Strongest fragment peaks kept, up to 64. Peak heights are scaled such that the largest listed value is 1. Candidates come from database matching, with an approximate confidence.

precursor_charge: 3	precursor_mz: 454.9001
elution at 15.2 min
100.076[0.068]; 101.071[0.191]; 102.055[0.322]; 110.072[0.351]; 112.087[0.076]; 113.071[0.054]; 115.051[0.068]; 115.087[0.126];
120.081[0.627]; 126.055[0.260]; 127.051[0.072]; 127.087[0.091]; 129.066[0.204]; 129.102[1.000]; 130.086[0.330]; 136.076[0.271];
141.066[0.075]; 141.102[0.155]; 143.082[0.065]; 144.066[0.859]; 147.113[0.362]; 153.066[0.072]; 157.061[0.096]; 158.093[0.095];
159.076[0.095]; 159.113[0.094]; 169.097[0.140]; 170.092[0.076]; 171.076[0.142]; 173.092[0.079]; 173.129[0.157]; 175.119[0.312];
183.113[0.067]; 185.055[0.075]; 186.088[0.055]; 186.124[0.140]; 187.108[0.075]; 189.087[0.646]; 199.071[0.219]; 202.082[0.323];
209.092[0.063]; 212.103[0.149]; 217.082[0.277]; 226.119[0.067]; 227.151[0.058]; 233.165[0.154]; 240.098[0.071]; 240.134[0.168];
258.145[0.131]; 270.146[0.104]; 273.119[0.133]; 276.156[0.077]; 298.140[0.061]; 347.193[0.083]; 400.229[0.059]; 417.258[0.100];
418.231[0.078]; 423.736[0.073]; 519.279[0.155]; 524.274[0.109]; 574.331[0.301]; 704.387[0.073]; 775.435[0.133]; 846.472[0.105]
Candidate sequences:
* DTVSNAAK(cam)TAAEK, very likely
PTMs: carbamidomethylation on K8; Calculated monoisotopic mass: 1361.6787 Da; Precursor error: -0.1 ppm; Precursor neutral mass: 1361.678 Da
Ions assigned: y1+ at 147.113, y2+ at 276.156, y3+ at 347.193, y4+ at 418.231, y5+ at 519.279, y6+ at 704.387, y7+ at 775.435, y8+ at 846.472, y8++ at 423.736, y10++ at 524.274, b2+ at 217.082, y1-H2O+ at 129.102, y1-NH3+ at 130.086, y2-H2O+ at 258.145, b2-H2O+ at 199.071, b3-H2O+ at 298.140, a2+ at 189.087, int(SNA) at 273.119, Imm-E at 102.055

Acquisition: enzyme=trypsin. The data were collected using HCD fragmentation.